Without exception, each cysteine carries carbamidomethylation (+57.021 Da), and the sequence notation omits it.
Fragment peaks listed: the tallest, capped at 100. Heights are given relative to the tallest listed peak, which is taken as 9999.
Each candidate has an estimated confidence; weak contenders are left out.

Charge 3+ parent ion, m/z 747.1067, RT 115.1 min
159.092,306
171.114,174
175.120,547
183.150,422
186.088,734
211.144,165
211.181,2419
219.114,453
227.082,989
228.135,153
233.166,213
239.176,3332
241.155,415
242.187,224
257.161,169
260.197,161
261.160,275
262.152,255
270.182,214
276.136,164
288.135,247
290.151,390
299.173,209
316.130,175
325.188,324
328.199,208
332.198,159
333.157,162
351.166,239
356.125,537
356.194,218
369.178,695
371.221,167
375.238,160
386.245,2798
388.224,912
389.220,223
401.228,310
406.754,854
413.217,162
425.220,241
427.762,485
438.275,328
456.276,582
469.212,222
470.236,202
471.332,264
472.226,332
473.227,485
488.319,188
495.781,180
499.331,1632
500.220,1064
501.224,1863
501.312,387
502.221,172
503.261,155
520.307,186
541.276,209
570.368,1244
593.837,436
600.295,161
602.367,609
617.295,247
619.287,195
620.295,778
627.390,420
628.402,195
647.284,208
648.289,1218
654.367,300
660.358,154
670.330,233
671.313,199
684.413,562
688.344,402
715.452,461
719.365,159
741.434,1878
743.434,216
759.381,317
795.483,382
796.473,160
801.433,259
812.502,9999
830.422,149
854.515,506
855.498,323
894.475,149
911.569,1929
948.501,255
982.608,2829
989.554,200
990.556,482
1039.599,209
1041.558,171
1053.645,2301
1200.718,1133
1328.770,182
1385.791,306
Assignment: [Delta:H(2)C(2)]-VLFLAGGGLGQFAAVPLNLISR (90%)
Calculated mass: 2238.2889 Da
Precursor mass error: +4.2 ppm
Matched intensity: 67%
Neutral mass: 2238.298 Da
Peaks accounted for:
ion	m/z
y1	175.12
y2	262.15
y3	375.24
y4	488.32
y5	602.37
y6	715.45
y7	812.50
y7^2+	406.75
y8	911.57
y9	982.61
y10	1053.65
y11	1200.72
y12	1328.77
y13	1385.79
b2	239.18
b3	386.25
b4	499.33
b5	570.37
b6	627.39
b7	684.41
b8	741.43
b9	854.52
b11	1039.60
y7-NH3	795.48
a2	211.18
a4	471.33
int(GL)	171.11
int(PL-CO)	183.15
int(GQ)	186.09
int(PL)	211.14
int(FA)	219.11
int(LN)	228.14
int(LF-CO)	233.17
int(LF)	261.16
int(QF)	276.14
int(FAA)	290.15
int(LGQ)	299.17
int(PLN)	325.19
int(FLA)	332.20
int(GQF)	333.16
int(GLGQ)	356.19
int(FLAG)	389.22
int(PLNL)	438.28

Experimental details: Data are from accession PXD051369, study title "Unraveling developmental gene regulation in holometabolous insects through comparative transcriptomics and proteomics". organism=Bombyx mori. The sample: material: whole animal; time: pupa, day 3 post-pupation; stage: pupa. Enzyme used for proteolysis: trypsin. MS2 spectra: HCD, acquired on Orbitrap Exploris 480.